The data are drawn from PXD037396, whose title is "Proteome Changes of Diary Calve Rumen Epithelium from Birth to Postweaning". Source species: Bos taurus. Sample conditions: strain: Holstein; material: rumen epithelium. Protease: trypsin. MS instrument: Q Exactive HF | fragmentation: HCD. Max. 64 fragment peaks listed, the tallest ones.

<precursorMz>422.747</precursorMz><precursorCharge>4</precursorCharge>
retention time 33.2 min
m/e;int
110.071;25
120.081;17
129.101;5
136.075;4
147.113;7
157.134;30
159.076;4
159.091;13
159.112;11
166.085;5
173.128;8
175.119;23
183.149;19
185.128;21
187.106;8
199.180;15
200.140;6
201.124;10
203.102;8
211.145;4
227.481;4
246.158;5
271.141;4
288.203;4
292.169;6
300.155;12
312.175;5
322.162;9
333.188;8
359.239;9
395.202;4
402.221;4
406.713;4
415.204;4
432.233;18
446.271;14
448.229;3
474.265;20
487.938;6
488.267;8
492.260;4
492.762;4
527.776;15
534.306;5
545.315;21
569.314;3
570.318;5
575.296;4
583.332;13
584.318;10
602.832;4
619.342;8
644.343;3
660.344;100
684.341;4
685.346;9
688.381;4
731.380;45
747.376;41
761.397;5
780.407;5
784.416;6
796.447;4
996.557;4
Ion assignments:
imm H 110.071
y1 175.119
a2 199.180
y2 246.158
y5²⁺ 292.169
y3 333.188
y11³⁺ 402.221
y4 446.271
y14³⁺ 487.938
y10²⁺ 534.306
y5 583.332
y11²⁺ 602.832
y7 796.447
y9 996.557
Suggested sequence: LISGLHASINVHLSAR
How sure: very strong
Could also be: none close
Modifications: none
Bond coverage: 10 of 15
Protein's organism: Bos taurus
Neutral mass: 1686.959 Da
Likely also present: VSWDALR [z=2] - b2 187.106, y2 288.203, y3 359.239, y4 474.265, y5 660.344, y6 747.376